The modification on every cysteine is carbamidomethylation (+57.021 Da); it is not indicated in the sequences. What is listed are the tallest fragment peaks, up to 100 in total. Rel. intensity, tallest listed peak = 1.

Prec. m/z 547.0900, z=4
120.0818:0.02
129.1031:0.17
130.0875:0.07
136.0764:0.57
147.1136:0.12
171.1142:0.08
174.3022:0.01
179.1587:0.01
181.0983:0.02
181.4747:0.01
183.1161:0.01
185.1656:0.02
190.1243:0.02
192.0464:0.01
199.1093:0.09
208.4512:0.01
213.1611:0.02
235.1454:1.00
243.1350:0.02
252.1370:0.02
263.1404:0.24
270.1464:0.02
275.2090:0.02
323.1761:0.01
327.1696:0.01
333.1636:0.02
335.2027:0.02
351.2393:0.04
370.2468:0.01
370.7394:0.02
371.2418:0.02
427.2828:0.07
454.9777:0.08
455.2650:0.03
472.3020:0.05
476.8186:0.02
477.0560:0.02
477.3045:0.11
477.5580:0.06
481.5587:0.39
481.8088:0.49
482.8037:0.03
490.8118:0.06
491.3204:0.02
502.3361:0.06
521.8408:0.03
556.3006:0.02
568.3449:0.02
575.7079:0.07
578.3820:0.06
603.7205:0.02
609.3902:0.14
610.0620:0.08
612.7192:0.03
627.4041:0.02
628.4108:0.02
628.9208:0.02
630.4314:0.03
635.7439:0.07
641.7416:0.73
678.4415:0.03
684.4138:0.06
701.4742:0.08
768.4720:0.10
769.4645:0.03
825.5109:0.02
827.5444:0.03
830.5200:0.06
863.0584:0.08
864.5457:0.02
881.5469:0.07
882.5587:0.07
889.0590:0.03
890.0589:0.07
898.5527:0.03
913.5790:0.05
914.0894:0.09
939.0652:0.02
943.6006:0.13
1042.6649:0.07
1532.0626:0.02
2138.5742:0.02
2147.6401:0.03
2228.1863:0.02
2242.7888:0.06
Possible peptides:
* YVPTAGKLTVIVLEAKNLKK (0.99)
Molecular formula: C102H177N25O27
Explained intensity: 76%
Protein: Synaptotagmin-5 (SYT5, O00445)
Location: 249-268
Order not fixed by the main ion series: Y1-V2, G6-L8, T9-V10, N17-L18
Fragment matches: 129.1031 y1-H2O, 130.0875 y1-NH3, 136.0764 imm. Y, 147.1136 y1, 171.1142 internal PT-CO, 181.0983 internal PT-H2O, 185.1656 internal VI-CO, 199.1093 internal PT, 213.1611 internal VI, 235.1454 a2, 243.1350 internal LE, 252.1370 internal PTA-H2O, 263.1404 b2, 270.1464 internal PTA, 275.2090 y2, 327.1696 internal PTAG, 351.2393 y6++, 370.2468 internal AGKL, 455.2650 internal PTAGK, 472.3020 y8++, 481.5587 y18++++, 481.8088 y18++++ isotope, 502.3361 y4, 521.8408 y9++, 568.3449 internal PTAGKL, 575.7079 y16+++, 578.3820 y10++, 609.3902 y17+++, 630.4314 y5, 641.7416 y18+++, 678.4415 y12++, 701.4742 y6, 769.4645 b15-H2O++, 827.5444 y15++, 830.5200 y7, 863.0584 y16++, 913.5790 y17++, 943.6006 y8, 1042.6649 y9

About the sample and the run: The sample was prepared from Homo sapiens. Proteolytic enzyme: trypsin. Peptide fragmentation: HCD.